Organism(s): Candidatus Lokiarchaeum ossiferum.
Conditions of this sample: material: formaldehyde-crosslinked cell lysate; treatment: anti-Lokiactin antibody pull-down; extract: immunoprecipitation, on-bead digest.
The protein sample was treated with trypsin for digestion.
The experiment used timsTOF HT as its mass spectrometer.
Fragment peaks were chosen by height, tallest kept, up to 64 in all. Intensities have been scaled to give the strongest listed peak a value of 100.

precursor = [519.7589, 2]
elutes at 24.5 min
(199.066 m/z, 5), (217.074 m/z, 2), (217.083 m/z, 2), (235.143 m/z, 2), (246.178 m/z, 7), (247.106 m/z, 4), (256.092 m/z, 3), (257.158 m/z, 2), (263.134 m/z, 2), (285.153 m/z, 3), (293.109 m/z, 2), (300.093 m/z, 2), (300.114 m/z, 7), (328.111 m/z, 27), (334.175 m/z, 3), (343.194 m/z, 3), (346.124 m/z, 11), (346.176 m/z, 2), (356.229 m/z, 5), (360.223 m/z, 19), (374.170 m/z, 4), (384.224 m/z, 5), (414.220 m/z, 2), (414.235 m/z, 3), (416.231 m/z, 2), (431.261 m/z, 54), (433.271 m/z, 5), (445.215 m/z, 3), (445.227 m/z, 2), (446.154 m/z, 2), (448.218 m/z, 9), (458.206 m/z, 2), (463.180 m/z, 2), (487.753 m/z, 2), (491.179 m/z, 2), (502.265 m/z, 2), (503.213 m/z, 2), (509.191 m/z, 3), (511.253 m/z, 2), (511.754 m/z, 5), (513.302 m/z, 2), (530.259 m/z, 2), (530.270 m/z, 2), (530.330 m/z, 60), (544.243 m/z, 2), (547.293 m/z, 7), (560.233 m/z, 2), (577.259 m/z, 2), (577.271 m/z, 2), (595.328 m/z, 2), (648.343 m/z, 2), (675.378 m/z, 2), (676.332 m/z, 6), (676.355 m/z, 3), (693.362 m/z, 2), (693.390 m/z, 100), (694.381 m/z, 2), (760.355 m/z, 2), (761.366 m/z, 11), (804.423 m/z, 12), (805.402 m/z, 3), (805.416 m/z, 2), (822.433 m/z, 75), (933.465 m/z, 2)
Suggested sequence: DTEYVANVK, high, 99%
Molecular formula: C45H71N11O17 | Monoisotopic mass: 1037.5029 Da | Protein match: DUF11 domain-containing protein (NEF87_004105, A0ABY6HWE5) | Neutral mass: 1037.503 Da
Peaks accounted for:
y2: 246.18
y3: 360.22
y4: 431.26
y5: 530.33
y6: 693.39
y7: 822.43
b2: 217.08
b3: 346.12
b4: 509.19
y3-NH3: 343.19
y4-NH3: 414.24
y5-NH3: 513.30
y5-NH3 2+: 257.16
y6-NH3: 676.36
y7-H2O: 804.42
y7-NH3: 805.40
b3-H2O: 328.11
b4-H2O: 491.18
p-NH3 2+: 511.25
internal-VAN: 285.15
internal-YVA: 334.18
internal-VANV: 384.22
internal-YVAN: 448.22